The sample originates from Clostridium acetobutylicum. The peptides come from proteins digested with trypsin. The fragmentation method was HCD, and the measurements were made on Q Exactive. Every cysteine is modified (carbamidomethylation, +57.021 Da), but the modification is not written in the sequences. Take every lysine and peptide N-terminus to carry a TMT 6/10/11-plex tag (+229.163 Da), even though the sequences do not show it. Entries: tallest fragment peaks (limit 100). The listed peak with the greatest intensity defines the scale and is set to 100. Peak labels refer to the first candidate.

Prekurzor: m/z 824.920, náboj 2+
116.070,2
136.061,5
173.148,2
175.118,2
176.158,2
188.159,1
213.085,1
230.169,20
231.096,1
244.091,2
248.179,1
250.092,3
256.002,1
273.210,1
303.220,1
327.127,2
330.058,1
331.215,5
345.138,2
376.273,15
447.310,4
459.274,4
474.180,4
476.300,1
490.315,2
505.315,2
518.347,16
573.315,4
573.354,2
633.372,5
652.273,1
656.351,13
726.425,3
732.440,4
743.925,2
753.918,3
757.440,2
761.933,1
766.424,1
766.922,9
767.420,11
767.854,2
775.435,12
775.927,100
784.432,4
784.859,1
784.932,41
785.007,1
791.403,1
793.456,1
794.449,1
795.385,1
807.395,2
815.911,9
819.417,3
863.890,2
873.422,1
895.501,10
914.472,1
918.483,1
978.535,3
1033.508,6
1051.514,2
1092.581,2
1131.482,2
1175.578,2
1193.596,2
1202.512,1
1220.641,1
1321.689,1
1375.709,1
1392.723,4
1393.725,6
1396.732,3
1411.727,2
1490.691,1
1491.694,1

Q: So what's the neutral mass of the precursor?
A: Subtract 1.00728 from the m/z and multiply the result by 2: 1647.825 Da.

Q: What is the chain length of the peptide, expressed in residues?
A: A total of 10 residues.

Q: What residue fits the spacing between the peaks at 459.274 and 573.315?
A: The spacing comes out at 114.041. That corresponds to asparagine (N), residue mass 114.043.

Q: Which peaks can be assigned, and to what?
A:
mz,ion
376.273,y1 +K
447.310,y2 +A
518.347,y3 +A
633.372,y4 +D
732.440,y5 +V
895.501,y6 +Y
331.215,b1 +T
459.274,b2 +Q
573.315,b3 +N
1131.482,b7
1202.512,b8 +A
978.535,y7-H3PO4
1092.581,y8-H3PO4
1220.641,y9-H3PO4
656.351,b4-H3PO4
819.417,b5-H3PO4
918.483,b6-H3PO4
1033.508,b7-H3PO4
1175.578,b9-H3PO4
303.220,a1
775.927,precursor-H3PO4++
815.911,precursor-H2O++
230.169,cleaved tag

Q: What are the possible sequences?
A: TQNT[Phospho]YVDAAK
Estimated confidence: 99%